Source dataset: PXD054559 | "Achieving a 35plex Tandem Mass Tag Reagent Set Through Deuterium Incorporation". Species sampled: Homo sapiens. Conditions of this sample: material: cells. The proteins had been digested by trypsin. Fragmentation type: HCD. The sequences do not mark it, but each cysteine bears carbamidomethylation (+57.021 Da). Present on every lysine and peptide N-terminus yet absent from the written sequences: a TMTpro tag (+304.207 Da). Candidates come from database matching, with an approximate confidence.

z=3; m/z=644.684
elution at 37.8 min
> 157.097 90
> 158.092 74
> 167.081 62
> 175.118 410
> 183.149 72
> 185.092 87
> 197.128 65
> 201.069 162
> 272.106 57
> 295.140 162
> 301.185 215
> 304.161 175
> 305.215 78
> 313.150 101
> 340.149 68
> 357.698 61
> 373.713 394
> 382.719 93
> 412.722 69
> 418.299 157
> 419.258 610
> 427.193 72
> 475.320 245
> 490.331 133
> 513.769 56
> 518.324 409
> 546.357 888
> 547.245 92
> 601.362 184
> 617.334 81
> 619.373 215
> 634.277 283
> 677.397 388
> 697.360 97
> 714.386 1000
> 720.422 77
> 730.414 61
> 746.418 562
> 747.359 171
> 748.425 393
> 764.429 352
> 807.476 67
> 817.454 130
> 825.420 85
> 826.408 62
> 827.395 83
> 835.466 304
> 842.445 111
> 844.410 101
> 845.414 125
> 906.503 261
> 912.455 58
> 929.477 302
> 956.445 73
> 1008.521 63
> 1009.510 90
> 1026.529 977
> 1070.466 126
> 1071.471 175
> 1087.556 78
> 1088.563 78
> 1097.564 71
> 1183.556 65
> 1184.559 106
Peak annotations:
| m/z | ion |
|---|---|
| 175.118 | y1 |
| 617.334 | y5 |
| 714.386 | y6 |
| 357.698 | y6^2+ |
| 842.445 | y7 |
| 929.477 | y8 |
| 1026.529 | y9 |
| 513.769 | y9^2+ |
| 1097.564 | y10 |
| 418.299 | b1 |
| 475.320 | b2 |
| 546.357 | b3 |
| 677.397 | b4 |
| 764.429 | b5 |
| 835.466 | b6 |
| 906.503 | b7 |
| 158.092 | y1-17 |
| 697.360 | y6-17 |
| 825.420 | y7-17 |
| 412.722 | y7-18^2+ |
| 912.455 | y8-17 |
| 1008.521 | y9-18 |
| 1009.510 | y9-17 |
| 746.418 | b5-18 |
| 817.454 | b6-18 |
| 807.476 | a6 |
| 157.097 | int. PS-28 |
| 167.081 | int. PS-18 |
| 185.092 | int. PS |
| 295.140 | int. PSQ-18 |
| 313.150 | int. PSQ |
| 427.193 | int. SQPN |
| 305.215 | tag ion |
Candidate: LGAMSAAPSQPNSQIR (near certain)
Modified residues: only the fixed ones | Calculated mass: 1931.0219 Da | Share of listed intensity explained: 60% | Backbone bonds with an ion: 12 of 15 | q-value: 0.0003 | Protein: Death-inducer obliterator 1 (DIDO1, Q9BTC0) | Protein positions: 656-671 | Protein's organism: Homo sapiens | Measured neutral mass: 1931.030 Da | Order not fixed by the main ion series: N12-I15